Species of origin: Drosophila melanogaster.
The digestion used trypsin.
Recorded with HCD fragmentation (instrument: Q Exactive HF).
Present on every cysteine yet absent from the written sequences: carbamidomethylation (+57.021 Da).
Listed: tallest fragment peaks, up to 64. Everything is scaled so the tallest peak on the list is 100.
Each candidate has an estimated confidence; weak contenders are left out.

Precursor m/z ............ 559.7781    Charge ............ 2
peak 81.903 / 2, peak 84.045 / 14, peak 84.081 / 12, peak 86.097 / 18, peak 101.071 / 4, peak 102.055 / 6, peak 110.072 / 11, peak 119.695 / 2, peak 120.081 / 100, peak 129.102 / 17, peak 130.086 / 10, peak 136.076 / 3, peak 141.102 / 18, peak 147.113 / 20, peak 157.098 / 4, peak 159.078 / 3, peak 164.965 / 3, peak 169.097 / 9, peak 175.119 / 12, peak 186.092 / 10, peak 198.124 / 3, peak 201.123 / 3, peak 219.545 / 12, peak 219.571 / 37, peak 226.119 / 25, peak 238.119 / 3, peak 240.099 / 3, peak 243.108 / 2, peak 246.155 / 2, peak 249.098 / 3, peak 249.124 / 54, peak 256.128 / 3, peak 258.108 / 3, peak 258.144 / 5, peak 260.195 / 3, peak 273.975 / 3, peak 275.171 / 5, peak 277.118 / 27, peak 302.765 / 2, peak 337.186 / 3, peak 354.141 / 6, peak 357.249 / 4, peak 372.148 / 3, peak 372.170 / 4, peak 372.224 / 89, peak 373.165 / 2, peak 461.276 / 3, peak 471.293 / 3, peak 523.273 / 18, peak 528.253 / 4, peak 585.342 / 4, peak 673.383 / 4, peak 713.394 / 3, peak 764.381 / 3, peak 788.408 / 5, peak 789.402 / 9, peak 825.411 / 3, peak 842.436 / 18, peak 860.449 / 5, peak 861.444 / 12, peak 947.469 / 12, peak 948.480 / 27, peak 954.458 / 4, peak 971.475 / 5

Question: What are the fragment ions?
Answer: 147.113: y1, 275.171: y2, 372.224: y3, 471.293: y4, 713.394: y6, 842.436: y7, 971.475: y8, 277.118: b2, 129.102: y1-H2O, 130.086: y1-NH3, 258.144: y2-NH3, 825.411: y7-NH3, 954.458: y8-NH3, 249.124: a2, 198.124: int(PQ-CO), 226.119: int(PQ), 240.099: int(EQ-H2O), 243.108: int(QN), 258.108: int(EQ), 354.141: int(EQN-H2O), 372.148: int(EQN), 84.045: imm. E-H2O, 84.081: imm. K-NH3, 101.071: imm. Q, 102.055: imm. E, 120.081: imm. F

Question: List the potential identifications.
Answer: FEEQNVPQK, 0.99

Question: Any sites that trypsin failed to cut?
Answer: There are none.

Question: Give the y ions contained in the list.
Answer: y1, y2, y3, y4, y6, y7 and y8.

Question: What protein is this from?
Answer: Titin (sls, Q9I7U4), residues 16829 to 16837.